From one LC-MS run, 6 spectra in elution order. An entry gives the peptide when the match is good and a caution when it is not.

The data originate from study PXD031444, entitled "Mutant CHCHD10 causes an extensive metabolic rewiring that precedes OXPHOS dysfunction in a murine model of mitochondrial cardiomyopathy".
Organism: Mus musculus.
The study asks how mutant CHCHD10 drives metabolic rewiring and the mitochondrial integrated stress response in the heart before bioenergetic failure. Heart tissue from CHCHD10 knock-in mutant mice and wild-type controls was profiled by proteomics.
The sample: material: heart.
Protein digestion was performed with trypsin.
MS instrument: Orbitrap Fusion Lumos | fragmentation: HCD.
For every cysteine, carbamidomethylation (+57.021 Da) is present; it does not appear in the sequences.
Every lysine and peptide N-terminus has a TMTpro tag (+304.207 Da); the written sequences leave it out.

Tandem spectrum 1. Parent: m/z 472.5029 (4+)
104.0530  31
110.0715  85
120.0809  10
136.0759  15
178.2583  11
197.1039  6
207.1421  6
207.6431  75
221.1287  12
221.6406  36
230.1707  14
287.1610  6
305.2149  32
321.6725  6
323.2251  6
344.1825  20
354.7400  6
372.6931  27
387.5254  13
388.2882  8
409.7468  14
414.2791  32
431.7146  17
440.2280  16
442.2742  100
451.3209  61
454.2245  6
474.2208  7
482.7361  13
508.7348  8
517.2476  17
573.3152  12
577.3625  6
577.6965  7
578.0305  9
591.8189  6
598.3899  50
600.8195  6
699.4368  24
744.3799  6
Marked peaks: 451.32 = y1 +K, 598.39 = y2 +F, 699.44 = y3 +T, 600.82 = y8++, 442.27 = b1 +H, 221.64 = b1++, 573.32 = b2 +M, 287.16 = b2++, 344.18 = b3++ +N, 744.38 = b4 +G, 372.69 = b4++, 454.22 = b5++ +Y, 482.74 = b6++ +G, 409.75 = y4-H2O++, 591.82 = y8-H2O++, 474.22 = b6-NH3++, 517.25 = b7-H2O++, 414.28 = a1, 104.05 = imm. M, 110.07 = imm. H, 120.08 = imm. F, 136.08 = imm. Y, 305.21 = tag ion
Candidate: HMNGYGSHTFK
Chance of being right: 99%

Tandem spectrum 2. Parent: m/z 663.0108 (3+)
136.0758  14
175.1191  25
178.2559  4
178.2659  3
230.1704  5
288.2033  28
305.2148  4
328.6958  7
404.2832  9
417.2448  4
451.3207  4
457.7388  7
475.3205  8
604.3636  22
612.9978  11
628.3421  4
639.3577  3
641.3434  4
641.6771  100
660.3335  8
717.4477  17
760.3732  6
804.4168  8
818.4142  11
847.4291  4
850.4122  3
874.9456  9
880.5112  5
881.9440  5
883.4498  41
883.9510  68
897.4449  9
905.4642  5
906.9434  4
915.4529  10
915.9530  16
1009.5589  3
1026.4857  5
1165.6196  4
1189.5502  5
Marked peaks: 175.12 = y1 +R, 288.20 = y2 +L, 417.24 = y3 +E, 404.28 = b1 +V, 475.32 = b2 +A, 604.36 = b3 +E, 717.45 = b4 +L, 880.51 = b5 +Y, 1009.56 = b6 +E, 850.41 = b11++, 641.68 = precursor-CH4SO+++, 136.08 = imm. Y, 305.21 = tag ion
Candidate: VAELYEEEM[Oxidation]RELR
Chance of being right: 99%

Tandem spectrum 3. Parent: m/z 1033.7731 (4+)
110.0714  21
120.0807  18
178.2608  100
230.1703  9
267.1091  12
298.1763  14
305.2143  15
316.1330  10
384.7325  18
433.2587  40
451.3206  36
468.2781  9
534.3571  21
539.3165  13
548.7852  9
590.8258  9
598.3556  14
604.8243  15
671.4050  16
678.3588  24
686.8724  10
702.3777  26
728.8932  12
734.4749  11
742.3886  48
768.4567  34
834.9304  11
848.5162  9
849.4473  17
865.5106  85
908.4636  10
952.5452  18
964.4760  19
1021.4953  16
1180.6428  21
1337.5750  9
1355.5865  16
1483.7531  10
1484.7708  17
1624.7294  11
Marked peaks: 451.32 = y1 +K, 598.36 = y2 +M[Oxidation], 604.82 = b7++, 678.36 = b8++ +F, 742.39 = b9++ +Q, 534.36 = y2-CH4SO, 734.47 = y4-CH4SO, 848.52 = y5-CH4SO, 110.07 = imm. H, 120.08 = imm. F, 305.21 = tag ion
Candidate: FRCPETLFQPSFIGM[Oxidation]ESAGIHETTYNSIM[Oxidation]K
Chance of being right: 60%
Not ruled out: anything else, probability 40%

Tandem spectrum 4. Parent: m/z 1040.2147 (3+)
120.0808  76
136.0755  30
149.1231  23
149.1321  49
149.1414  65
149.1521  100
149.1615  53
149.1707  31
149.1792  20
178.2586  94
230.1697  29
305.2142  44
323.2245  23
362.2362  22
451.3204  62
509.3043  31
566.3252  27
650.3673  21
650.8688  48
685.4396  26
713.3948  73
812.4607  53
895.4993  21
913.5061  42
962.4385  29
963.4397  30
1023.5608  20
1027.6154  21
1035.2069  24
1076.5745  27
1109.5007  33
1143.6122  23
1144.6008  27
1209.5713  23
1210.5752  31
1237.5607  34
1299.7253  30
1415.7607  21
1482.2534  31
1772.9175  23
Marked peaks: 451.32 = y1 +K, 1299.73 = y9, 650.37 = y9++, 362.24 = b1 +G, 509.30 = b2 +F, 566.33 = b3 +G, 713.39 = b4 +F, 812.46 = b5 +V, 913.51 = b6 +T, 1076.57 = b7 +Y, 895.50 = b6-H2O, 120.08 = imm. F, 136.08 = imm. Y, 305.21 = tag ion
Candidate: GFGFVTYATVEEVDAAMNARPHK
Chance of being right: 90%

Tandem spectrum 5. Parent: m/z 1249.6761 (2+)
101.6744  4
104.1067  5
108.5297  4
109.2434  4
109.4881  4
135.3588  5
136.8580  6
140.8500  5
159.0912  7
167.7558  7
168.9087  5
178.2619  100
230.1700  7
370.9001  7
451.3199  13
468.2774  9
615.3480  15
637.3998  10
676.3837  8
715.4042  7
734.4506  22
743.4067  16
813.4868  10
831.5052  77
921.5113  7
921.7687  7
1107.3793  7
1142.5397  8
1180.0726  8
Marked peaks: 451.32 = y1 +K, 637.40 = y2 +W, 734.45 = y3 +P, 831.51 = y4 +P, 468.28 = b1 +Y, 615.35 = b2 +F, 743.41 = b3 +Q, 715.40 = a3, 159.09 = imm. W
Candidate: YFQPGDEVWAAVPPWK
Chance of being right: 90%

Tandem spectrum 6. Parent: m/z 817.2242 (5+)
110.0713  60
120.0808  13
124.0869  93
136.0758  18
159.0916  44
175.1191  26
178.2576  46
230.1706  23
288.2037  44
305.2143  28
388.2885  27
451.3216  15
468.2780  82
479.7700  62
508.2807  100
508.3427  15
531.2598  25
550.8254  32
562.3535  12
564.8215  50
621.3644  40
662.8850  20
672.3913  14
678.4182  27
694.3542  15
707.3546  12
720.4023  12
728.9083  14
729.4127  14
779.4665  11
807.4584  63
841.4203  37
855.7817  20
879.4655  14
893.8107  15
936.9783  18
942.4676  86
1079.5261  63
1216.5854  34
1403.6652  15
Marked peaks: 175.12 = y1 +R, 288.20 = y2 +L, 694.35 = y5 +YNE, 841.42 = y6 +F, 942.47 = y7 +T, 1079.53 = y8 +H, 1216.59 = y9 +H, 468.28 = b1 +Y, 678.42 = b3 +PI, 807.46 = b4 +E, 531.26 = y8-H2O++, 779.47 = a4, 562.35 = internal-EK, 110.07 = imm. H, 120.08 = imm. F, 136.08 = imm. Y, 159.09 = imm. W, 305.21 = tag ion
Candidate: YPIEHGIITNWDDM[Oxidation]EKIWHHTFYNELR
Chance of being right: 90%